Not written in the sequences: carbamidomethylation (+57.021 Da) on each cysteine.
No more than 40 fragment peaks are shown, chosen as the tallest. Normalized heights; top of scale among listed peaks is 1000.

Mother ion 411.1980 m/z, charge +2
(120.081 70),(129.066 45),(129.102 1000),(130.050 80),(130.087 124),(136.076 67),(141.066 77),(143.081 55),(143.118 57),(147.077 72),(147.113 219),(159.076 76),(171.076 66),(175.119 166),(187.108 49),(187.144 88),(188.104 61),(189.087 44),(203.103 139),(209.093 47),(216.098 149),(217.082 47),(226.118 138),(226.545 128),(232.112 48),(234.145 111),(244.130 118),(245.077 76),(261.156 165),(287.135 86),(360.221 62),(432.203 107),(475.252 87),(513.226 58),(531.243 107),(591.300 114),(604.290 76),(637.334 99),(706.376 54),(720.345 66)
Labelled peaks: 147.11 = y1, 234.15 = y2, 591.30 = y5, 720.35 = y6, 129.10 = y1-H2O, 130.09 = y1-NH3, 203.10 = a2
ID: TEDEISK - fairly high
Modifications: none
Formula: C33H56N8O16
Calculated monoisotopic mass: 820.3814 Da
Precursor error: +0.0 ppm
Taxon: Fervidobacterium pennivorans
Peptide ends: one end was not made by the enzyme

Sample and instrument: This one is from Fervidobacterium pennivorans DSM 9078. Conditions of this sample: strain: DSM 9078; genome: CP003260. Enzymatic digestion was performed using trypsin. Acquired on Orbitrap Exploris 480.